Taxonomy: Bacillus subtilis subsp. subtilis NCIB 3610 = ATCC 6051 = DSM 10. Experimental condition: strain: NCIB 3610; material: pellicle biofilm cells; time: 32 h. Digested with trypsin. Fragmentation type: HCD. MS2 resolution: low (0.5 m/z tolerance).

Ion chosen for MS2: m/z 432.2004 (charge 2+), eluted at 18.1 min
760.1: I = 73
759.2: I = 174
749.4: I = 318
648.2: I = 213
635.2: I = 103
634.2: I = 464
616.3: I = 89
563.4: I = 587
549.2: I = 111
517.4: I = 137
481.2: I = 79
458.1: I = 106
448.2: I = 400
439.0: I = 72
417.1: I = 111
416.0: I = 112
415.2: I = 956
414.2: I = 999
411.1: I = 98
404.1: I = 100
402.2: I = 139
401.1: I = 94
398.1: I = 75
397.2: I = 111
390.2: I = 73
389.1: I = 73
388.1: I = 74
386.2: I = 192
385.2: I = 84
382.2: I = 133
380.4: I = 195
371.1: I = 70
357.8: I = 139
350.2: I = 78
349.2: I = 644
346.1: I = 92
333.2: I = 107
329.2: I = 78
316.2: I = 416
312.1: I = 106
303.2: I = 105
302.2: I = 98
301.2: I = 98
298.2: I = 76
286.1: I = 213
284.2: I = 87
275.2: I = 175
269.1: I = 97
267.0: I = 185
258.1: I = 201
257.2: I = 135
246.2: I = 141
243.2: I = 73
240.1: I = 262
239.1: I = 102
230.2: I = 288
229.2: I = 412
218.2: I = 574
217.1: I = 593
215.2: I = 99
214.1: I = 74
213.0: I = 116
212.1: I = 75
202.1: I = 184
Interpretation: NDADVMAK - confident, 99%
Modified residues: none; Molecular formula: C34H58N10O14S; Theoretical neutral mass: 862.3855 Da; Bond coverage: 5 of 7; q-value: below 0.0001; Protein: UDP-N-acetylmuramoyl-L-alanyl-D-glutamate--2,6-diaminopimelate ligase (murE, Q03523); Protein positions: 264-271; Precursor neutral mass: 862.386 Da; Residues whose order the peaks leave open: M6-K8
Annotated peaks:
760.1: I = 73 = unknown
759.2: I = 174 = unknown
749.4: I = 318 = y7
648.2: I = 213 = unknown
635.2: I = 103 = y6 13C
634.2: I = 464 = y6
616.3: I = 89 = unknown
563.4: I = 587 = y5
549.2: I = 111 = unknown
517.4: I = 137 = unknown
481.2: I = 79 = unknown
458.1: I = 106 = unknown
448.2: I = 400 = y4
439.0: I = 72 = unknown
417.1: I = 111 = unknown
416.0: I = 112 = unknown
415.2: I = 956 = unknown
414.2: I = 999 = unknown
411.1: I = 98 = unknown
404.1: I = 100 = unknown
402.2: I = 139 = unknown
401.1: I = 94 = unknown
398.1: I = 75 = unknown
397.2: I = 111 = unknown
390.2: I = 73 = unknown
389.1: I = 73 = unknown
388.1: I = 74 = a4
386.2: I = 192 = unknown
385.2: I = 84 = unknown
382.2: I = 133 = unknown
380.4: I = 195 = unknown
371.1: I = 70 = unknown
357.8: I = 139 = unknown
350.2: I = 78 = y3 13C
349.2: I = 644 = y3
346.1: I = 92 = unknown
333.2: I = 107 = unknown
329.2: I = 78 = unknown
316.2: I = 416 = unknown
312.1: I = 106 = unknown
303.2: I = 105 = unknown
302.2: I = 98 = unknown
301.2: I = 98 = b3
298.2: I = 76 = unknown
286.1: I = 213 = unknown
284.2: I = 87 = b3-NH3
275.2: I = 175 = unknown
269.1: I = 97 = unknown
267.0: I = 185 = unknown
258.1: I = 201 = unknown
257.2: I = 135 = unknown
246.2: I = 141 = unknown
243.2: I = 73 = unknown
240.1: I = 262 = unknown
239.1: I = 102 = unknown
230.2: I = 288 = unknown
229.2: I = 412 = unknown
218.2: I = 574 = unknown
217.1: I = 593 = unknown
215.2: I = 99 = unknown
214.1: I = 74 = unknown
213.0: I = 116 = b2-NH3
212.1: I = 75 = b2-H2O
202.1: I = 184 = a2